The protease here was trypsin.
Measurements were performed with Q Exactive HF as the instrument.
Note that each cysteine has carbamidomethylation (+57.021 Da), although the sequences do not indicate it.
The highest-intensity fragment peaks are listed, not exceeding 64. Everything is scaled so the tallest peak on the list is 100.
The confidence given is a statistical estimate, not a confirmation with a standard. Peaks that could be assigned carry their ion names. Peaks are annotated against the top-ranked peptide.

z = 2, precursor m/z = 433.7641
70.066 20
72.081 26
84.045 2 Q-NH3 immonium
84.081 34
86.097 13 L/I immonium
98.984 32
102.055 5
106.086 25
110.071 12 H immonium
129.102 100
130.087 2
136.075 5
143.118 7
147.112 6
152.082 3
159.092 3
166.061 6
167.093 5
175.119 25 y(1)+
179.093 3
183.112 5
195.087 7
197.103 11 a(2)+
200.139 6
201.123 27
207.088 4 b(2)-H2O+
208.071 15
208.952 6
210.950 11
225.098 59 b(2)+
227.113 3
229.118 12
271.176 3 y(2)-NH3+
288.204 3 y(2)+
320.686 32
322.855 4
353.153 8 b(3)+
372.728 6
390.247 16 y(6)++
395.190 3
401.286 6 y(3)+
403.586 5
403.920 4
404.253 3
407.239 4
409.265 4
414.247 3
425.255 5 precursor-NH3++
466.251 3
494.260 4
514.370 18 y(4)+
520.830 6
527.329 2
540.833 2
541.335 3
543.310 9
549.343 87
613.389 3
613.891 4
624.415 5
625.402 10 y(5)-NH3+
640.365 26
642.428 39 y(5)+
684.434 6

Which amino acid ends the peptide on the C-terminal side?
It is arginine (R).

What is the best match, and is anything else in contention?
* SHQLLLR [99%]